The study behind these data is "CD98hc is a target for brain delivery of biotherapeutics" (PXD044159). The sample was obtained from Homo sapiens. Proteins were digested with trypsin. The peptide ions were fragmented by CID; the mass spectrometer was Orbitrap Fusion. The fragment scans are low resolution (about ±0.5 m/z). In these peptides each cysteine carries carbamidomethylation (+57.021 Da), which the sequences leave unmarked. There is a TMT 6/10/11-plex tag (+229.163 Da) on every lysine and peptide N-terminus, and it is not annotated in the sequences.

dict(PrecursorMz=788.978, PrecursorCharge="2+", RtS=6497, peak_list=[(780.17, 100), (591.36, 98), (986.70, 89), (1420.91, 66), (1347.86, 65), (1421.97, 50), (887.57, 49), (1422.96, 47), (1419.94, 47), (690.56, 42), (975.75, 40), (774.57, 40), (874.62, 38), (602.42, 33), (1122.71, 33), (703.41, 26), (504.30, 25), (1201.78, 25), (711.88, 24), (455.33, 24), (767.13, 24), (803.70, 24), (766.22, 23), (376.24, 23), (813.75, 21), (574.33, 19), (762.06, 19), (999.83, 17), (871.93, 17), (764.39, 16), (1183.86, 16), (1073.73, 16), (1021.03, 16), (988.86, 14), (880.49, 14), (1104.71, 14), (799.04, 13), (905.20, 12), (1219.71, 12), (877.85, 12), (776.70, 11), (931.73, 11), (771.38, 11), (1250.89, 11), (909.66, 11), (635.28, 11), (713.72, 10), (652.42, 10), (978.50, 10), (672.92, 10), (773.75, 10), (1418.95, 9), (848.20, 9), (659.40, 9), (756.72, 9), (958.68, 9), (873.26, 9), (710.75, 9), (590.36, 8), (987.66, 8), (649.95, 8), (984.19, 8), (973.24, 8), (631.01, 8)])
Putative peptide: PQFTALVSQK (confident, 99%)
Chemical formula: C67[13C]8H123N15[15N]2O19 | Monoisotopic mass: 1575.9390 Da | Share of listed intensity explained: 52% | Cleavages seen: 9 of 9 | Protein: Spectrin beta chain, erythrocytic (SPTB, P11277) | Location: 1344-1353
Peak annotations: y1 = 376.24, y2 = 504.30, y3 = 591.36, y4 = 690.56, y5 = 803.70, y6 = 874.62, y7 = 975.75, y8 = 1122.71, y9 = 1250.89, b2 = 455.33, b3 = 602.42, b4 = 703.41, b5 = 774.57, b6 = 887.57, b7 = 986.70, b8 = 1073.73, b9 = 1201.78, y8-H2O = 1104.71, b9-H2O = 1183.86, a3 or y3-NH3 = 574.33, y7-NH3 or a7 = 958.68, precursor-H2O++ = 780.17, b7 isotope = 987.66